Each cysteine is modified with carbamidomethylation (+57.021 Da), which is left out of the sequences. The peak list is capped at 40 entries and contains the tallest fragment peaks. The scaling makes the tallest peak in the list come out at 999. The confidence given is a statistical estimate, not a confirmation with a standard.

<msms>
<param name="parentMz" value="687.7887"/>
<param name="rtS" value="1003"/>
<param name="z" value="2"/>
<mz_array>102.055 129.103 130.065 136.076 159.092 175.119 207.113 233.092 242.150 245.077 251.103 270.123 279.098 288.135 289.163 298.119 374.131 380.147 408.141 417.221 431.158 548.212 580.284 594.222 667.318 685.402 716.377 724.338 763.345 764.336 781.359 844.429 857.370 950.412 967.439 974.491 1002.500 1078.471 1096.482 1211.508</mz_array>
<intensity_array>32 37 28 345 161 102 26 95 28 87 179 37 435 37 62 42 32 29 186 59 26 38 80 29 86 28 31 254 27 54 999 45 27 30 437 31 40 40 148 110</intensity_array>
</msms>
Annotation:
175.119	y1
289.163	y2
417.221	y3
580.284	y4
667.318	y5
724.338	y6
781.359	y7
967.439	y8
1096.482	y9
1211.508	y10
279.098	b2
408.141	b3
594.222	b4
763.345	y7-H2O
764.336	y7-NH3
950.412	y8-NH3
1078.471	y9-H2O
251.103	a2
380.147	a3
245.077	DE internal
431.158	DEW internal
102.055	imm. E
136.076	imm. Y
159.092	imm. W
Best candidate: YDEWGGSYQNR
Certainty: very high, 99%
Lower-ranked matches: none close
Modified residues: none | Elemental formula: C60H79N17O21 | Calculated monoisotopic mass: 1373.5636 Da | Share of listed intensity explained: 87% | Protein match: 2,4-dienoyl-CoA reductase (VC_1993, Q9KQK5) | Neutral mass: 1373.563 Da | Residues the ladder does not order: none

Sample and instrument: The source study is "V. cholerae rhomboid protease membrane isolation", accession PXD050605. In terms of species, the sample is from Vibrio cholerae O1 biovar El Tor str. N16961. Sample conditions: strain: N16961; material: membrane fraction; fraction: gel band 10. The proteins underwent trypsin digestion. Data were collected on Orbitrap Fusion Lumos.